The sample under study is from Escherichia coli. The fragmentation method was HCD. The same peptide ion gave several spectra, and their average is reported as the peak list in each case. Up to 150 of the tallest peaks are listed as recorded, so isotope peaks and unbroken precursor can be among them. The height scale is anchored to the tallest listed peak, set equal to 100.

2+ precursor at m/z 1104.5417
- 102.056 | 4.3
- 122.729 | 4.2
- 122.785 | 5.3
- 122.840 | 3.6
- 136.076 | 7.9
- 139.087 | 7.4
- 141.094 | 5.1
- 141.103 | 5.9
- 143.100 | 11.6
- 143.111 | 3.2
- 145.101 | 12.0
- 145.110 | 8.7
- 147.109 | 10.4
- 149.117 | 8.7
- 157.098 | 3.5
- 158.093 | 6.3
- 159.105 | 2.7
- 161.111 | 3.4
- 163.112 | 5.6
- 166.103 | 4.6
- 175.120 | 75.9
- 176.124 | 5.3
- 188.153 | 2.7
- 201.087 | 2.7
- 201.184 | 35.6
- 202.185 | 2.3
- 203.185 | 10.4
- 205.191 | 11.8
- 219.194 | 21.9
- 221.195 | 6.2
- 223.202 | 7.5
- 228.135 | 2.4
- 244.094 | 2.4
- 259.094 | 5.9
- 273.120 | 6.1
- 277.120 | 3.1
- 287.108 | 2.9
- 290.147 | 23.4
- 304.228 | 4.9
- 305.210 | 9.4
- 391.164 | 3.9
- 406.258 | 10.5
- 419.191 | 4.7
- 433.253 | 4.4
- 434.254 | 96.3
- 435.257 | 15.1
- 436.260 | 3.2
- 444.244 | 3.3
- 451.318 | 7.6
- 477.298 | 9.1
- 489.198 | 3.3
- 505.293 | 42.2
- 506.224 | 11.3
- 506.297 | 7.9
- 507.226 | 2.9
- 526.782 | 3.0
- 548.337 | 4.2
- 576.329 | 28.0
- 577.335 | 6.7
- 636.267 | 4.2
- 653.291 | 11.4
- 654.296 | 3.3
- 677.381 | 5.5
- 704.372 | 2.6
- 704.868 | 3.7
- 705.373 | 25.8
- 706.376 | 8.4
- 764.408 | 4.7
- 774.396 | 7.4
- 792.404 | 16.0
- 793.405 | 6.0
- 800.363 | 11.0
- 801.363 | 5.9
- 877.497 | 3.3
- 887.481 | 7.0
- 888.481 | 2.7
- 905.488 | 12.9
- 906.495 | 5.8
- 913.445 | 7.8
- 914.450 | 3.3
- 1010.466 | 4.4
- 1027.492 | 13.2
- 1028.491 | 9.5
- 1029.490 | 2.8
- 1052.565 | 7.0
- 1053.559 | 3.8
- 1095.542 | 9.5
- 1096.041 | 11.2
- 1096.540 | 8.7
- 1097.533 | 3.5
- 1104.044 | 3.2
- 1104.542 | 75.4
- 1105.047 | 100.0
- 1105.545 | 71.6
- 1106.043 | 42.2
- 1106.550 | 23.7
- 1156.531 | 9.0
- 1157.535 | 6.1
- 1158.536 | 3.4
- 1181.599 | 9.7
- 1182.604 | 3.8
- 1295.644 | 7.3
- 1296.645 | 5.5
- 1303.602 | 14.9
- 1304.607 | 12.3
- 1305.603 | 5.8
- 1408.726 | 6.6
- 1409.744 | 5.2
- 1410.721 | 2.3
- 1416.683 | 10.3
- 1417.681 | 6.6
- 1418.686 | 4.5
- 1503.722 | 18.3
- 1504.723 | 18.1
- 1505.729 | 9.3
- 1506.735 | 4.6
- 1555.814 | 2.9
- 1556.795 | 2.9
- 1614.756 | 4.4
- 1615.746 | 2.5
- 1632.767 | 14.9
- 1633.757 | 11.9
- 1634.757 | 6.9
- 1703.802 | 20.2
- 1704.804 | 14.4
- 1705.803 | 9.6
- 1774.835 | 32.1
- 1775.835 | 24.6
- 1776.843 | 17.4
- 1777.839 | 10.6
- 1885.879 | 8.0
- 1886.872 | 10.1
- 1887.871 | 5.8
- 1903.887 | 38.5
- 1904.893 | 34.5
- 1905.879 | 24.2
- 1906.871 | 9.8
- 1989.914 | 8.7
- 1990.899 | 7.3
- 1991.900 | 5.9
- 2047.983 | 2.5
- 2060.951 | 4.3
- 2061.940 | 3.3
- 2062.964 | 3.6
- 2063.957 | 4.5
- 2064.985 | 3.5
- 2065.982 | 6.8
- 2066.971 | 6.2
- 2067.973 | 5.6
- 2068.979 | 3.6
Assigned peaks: y1 +R 175.12, y2 +D 290.15, y3 +E 419.19, y4 +S 506.22, y5 +F 653.29, y6 +F 800.36, y7 +L 913.45, y8 +N 1027.49, y9 +E 1156.53, y10 +F 1303.60, y11 +L 1416.68, y12 +S 1503.72, y13 +E 1632.77, y14 +A 1703.80, y15 +A 1774.84, b1 +[iTRAQ8plex]-E 434.25, b2 +A 505.29, b3 +A 576.33, b4 +E 705.37, b5 +S 792.40, b6 +L 905.49, b7 +F 1052.57, b8 +E 1181.60, b9 +N 1295.64, b10 +L 1408.73, b11 +F 1555.81, y1-NH3 158.09, y2-NH3 273.12, y4-NH3 489.20, y5-NH3 636.27, y8-NH3 1010.47, y13-H2O 1614.76, b5-H2O 774.40, b6-H2O 887.48, a1 406.26, a2 477.30, a3 548.34, a4 677.38, a5 764.41, a6 877.50, parent-H2O^2 1095.54, parent^2 1104.54, internal AE 201.09, internal NL 228.14, internal EN 244.09, internal FE 277.12, internal FEN 391.16, imm(E) 102.06, intact tag 305.21, y1 iso1 176.12, b1 iso1 435.26, b1 iso2 436.26, b2 iso1 506.30, y4 iso1 507.23, b3 iso1 577.34, y5 iso1 654.30, b4 iso1 706.38, b5 iso1 793.41, y6 iso1 801.36, b6-H2O iso1 888.48, b6 iso1 906.50, y7 iso1 914.45, y8 iso1 1028.49, y8 iso2 1029.49, b7 iso1 1053.56, parent-H2O^2 iso1 1096.04, parent-H2O^2 iso2 1096.54, parent^2 iso1 1105.05, parent^2 iso2 1105.55, parent^2 iso3 1106.04, y9 iso1 1157.54, y9 iso2 1158.54, b8 iso1 1182.60, b9 iso1 1296.65, y10 iso1 1304.61, y10 iso2 1305.60, b10 iso1 1409.74, y11 iso1 1417.68, y11 iso2 1418.69, y12 iso1 1504.72, y12 iso2 1505.73, y12 iso3 1506.74, b11 iso1 1556.80, y13-H2O iso1 1615.75, y13 iso1 1633.76, y13 iso2 1634.76, y14 iso1 1704.80, y14 iso2 1705.80, y15 iso1 1775.84, y15 iso2 1776.84, y15 iso3 1777.84
Ranking: {"[iTRAQ8plex]-EAAESLFENLFFSEDR": "99%"}
Modifications: an iTRAQ 8-plex tag on the N-terminus | Elemental formula: C92[13C]7H146N23[15N]O33 | Calculated mass: 2207.0689 Da | Intensity explained: 72% | Backbone bonds with an ion: 15 of 15 | Order not fixed by the main ion series: none